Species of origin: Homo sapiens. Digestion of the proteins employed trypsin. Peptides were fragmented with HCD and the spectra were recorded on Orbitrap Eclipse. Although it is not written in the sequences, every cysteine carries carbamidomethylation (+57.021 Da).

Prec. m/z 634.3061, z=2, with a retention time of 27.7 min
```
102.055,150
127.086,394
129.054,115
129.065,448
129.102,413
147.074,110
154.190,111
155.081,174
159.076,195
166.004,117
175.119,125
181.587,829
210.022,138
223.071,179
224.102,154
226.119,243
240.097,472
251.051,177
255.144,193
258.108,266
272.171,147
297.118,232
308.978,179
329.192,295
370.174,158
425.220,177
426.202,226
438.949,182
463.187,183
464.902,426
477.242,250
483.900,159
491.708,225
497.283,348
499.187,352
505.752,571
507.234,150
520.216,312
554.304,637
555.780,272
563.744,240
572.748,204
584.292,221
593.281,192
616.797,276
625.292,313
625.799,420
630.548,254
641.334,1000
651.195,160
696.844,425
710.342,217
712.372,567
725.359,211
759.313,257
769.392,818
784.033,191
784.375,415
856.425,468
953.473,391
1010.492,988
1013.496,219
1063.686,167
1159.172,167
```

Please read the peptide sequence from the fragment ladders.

Precursor m/z 634.3061, charge 2+, neutral mass 1266.598 Da.

For the y series, read from the C-terminus and start from water plus a proton (19.018):
y1 175.119: +156.101 = R
y2 272.171: +97.052 = P
y3 329.192: +57.021 = G
y5 497.283: +168.091 = tentatively A + P, order unknown
y6 554.304: +57.021 = G
y7 641.334: +87.030 = S
y8 712.372: +71.038 = A
y9 769.392: +57.020 = G
y10 856.425: +87.033 = S
y11 953.473: +97.048 = P
y12 1010.492: +57.019 = G
What remains between the final y ion and the whole peptide (MH+)? 257.11 = tentatively A + W, or E + Q, order unknown

That gives <gap 257.11>GPSGASG<gap 168.091>GPR; these steps do not settle the rest.

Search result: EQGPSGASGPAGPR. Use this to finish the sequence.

257.11: EQ, 257.101 by calculation
168.091: PA, 168.090 by calculation
Its calculated mass is 1266.595 Da, and the precursor gives 1266.598.

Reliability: 99%
Interpreted peaks: 641.334 (y7); 1010.492 (y12); 769.392 (y9); 554.304 (y6); 505.752 (y12^2); 712.372 (y8); 240.097 (b2-H2O); 856.425 (y10); 129.065 (internal GA); 625.799 (p-H2O^2 M+1); 127.086 (internal GP-CO); 953.473 (y11); 497.283 (y5); 625.292 (p-H2O^2); 329.192 (y3); 258.108 (b2); 477.242 (y11^2); 226.119 (internal GPA); 297.118 (b3-H2O); 159.076 (internal AS); 255.144 (y2-NH3); 155.081 (internal GP); 370.174 (internal QGPS); 102.055 (a1); 272.171 (y2); 175.119 (y1)